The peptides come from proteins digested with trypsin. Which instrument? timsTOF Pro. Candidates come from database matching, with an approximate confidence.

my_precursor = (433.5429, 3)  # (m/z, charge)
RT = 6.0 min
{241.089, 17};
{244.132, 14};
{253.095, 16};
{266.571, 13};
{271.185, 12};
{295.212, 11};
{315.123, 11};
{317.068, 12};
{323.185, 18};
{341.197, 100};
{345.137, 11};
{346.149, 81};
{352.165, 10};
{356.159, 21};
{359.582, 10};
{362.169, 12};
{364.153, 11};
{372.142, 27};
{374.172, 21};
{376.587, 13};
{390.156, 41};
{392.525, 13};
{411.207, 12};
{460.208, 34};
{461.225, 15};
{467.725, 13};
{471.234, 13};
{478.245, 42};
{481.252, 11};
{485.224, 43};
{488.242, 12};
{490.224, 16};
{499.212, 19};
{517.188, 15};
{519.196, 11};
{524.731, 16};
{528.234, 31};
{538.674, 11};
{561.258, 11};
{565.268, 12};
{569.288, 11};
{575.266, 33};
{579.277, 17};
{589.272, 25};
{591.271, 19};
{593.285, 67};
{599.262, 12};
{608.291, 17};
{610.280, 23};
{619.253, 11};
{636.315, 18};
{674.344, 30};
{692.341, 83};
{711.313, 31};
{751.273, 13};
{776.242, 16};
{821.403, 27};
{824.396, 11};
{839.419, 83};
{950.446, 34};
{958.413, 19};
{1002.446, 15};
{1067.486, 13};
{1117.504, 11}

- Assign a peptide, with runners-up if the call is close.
  DKSEFVDHHGK (confidence 0.99)

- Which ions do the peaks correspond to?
  y3 at 341.197, y4 at 478.245, y5 at 593.285, y6 at 692.341, y7 at 839.419, b2 at 244.132, b4 at 460.208, b8 at 958.413, y3-H2O at 323.185, y4-NH3 at 461.225, y5-H2O at 575.266, y6-H2O at 674.344, y7-H2O at 821.403, y7-H2O++ at 411.207, y8-H2O at 950.446, b5-H2O at 589.272, internal-DH at 253.095, internal-VDH at 352.165, internal-SEF at 364.153, internal-DHH at 390.156